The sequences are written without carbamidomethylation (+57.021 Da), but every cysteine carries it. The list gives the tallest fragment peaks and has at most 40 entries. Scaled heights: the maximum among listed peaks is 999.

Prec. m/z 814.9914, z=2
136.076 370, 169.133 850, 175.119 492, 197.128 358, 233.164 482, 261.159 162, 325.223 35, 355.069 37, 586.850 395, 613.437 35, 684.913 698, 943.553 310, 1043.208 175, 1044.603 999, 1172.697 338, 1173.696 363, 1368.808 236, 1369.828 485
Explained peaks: {"y9": 1044.60, "int PV-28": 169.13, "y12^2+": 684.91, "y1": 175.12, "a2": 233.16, "y10^2+": 586.85, "y10 isotope": 1173.70, "int PV": 197.13, "y10": 1172.70, "y8": 943.55, "y12": 1368.81, "b2": 261.16, "y5": 613.44, "int PVK": 325.22}
Top candidate: FLPVKTTNDLLLVR
Reliability: high, 90%
Modified residues: none | Formula: C76H129N19O20 | Calculated mass: 1627.9661 Da | Precursor error: +1.3 ppm | Intensity explained: 84% | Bonds covered: 6 of 13 | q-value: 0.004 | Neutral mass: 1627.968 Da

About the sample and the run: The peptides result from digestion with trypsin. Instrument for these spectra: Q Exactive.